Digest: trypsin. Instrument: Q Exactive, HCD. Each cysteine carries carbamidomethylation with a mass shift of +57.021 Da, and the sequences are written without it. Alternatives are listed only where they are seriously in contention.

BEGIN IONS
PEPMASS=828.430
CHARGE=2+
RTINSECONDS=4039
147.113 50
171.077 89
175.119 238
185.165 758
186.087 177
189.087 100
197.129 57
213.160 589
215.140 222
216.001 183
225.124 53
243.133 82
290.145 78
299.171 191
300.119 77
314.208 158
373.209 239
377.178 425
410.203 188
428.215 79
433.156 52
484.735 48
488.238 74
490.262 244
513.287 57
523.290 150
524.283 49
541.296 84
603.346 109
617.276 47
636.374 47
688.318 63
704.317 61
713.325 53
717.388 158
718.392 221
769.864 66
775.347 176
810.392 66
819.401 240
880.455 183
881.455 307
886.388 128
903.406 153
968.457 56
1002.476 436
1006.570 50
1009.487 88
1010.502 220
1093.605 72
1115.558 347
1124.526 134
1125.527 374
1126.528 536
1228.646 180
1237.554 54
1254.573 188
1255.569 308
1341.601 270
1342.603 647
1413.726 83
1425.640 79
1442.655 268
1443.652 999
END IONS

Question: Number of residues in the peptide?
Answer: Its length is 15 residues.

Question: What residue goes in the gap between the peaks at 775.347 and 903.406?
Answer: It works out to 128.059, which fits glutamine (Q) (residue mass 128.059).

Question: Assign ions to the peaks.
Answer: 147.113 is y1 | 215.140 is a2 | 225.124 is b2-H2O | 243.133 is b2 | 299.171 is int IGQ | 373.209 is y3 | 410.203 is b4-H2O | 428.215 is b4 | 488.238 is y4 | 523.290 is b5-H2O | 541.296 is b5 | 617.276 is y5 | 636.374 is b6-H2O | 688.318 is y6 | 775.347 is y7 | 886.388 is y8-NH3 | 903.406 is y8 | 1002.476 is y9 | 1115.558 is y10 | 1228.646 is y11 | 1413.726 is y13

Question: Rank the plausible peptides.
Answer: EIGQLIVQSAEDPEK [very high, 99%]
Looks chimeric with: VLTSEDEYNLLSDR (2+, m/z 827.40): 175.119 is y1 | 213.160 is b2 | 290.145 is y2 | 314.208 is b3 | 377.178 is y3 | 490.262 is y4 | 603.346 is y5 | 717.388 is y6 | 880.455 is y7 | 1124.526 is y9